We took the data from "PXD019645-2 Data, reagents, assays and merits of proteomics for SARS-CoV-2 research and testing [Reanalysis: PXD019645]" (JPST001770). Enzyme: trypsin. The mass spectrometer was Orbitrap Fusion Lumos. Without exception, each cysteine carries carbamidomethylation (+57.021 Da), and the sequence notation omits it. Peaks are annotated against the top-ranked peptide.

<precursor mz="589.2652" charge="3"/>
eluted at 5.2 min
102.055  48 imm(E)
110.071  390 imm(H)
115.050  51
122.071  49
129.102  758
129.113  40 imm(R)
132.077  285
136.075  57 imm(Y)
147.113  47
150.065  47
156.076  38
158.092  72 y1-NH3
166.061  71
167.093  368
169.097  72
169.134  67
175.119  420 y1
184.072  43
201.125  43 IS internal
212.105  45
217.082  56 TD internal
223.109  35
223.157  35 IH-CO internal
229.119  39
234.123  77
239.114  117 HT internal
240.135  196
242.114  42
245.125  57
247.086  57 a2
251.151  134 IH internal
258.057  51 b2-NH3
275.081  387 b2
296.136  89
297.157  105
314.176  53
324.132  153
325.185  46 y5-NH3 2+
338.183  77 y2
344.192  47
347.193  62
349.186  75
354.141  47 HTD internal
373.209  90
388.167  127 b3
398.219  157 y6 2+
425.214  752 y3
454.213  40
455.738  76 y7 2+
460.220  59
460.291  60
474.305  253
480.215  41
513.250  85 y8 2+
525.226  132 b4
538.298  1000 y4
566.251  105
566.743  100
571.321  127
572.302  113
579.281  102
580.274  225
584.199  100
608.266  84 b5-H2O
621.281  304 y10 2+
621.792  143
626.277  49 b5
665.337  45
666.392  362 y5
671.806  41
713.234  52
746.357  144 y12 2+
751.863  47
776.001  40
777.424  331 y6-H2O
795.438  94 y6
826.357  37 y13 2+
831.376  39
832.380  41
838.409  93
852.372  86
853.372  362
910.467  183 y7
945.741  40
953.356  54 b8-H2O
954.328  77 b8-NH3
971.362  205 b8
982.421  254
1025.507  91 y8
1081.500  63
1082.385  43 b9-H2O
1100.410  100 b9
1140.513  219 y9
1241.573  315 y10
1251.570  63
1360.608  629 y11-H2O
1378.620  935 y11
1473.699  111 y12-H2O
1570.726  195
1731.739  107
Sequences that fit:
1) NCIHTDDDEKISYR [very strong]
PTMs: only the fixed ones | Molecular formula: C72H112N22O28S | Error: +0.0 ppm | Cleavages seen: 13 of 13 | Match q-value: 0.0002 | Order not shown by the fragments: none